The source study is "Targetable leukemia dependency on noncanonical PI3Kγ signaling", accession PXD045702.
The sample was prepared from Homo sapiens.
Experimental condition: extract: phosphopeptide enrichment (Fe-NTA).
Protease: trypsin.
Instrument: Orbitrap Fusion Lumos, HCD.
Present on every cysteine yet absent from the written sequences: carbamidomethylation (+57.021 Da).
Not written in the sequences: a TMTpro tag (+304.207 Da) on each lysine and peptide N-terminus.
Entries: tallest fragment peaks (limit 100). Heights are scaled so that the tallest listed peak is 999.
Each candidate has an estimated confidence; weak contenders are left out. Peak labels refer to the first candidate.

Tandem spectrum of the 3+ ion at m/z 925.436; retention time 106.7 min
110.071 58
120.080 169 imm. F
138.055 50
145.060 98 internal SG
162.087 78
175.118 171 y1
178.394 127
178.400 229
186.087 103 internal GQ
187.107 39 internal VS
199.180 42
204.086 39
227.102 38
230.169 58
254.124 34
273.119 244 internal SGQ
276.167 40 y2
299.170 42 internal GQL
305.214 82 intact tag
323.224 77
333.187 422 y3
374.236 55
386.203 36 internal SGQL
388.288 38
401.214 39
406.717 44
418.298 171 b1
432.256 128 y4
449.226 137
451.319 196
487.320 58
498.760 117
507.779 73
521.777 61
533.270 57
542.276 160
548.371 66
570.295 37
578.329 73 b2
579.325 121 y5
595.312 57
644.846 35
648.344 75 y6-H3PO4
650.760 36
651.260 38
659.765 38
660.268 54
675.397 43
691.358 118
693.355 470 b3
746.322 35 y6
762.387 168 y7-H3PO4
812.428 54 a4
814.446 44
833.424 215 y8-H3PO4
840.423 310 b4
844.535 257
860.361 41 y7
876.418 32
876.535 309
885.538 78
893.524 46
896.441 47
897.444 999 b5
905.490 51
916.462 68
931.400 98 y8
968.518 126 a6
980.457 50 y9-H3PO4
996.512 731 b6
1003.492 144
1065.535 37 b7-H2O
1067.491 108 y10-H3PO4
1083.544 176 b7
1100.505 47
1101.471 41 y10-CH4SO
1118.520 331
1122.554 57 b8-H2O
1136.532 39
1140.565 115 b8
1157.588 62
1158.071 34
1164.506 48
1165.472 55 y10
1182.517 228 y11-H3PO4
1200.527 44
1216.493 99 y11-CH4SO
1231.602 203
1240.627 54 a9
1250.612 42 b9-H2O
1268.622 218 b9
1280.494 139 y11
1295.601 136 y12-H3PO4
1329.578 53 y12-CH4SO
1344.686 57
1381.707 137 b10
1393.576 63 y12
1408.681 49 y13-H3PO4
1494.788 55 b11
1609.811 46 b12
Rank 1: LCDFGVSGQLIDSM[Oxidation]ANS[Phospho]FVGTR
Confidence: 0.99
Modifications: oxidation on M14 and phosphorylation on S17
Monoisotopic mass: 2773.2777 Da
Matched intensity: 63%
Cleavages seen: 20 of 21
Stretches of unproven order: S13-M14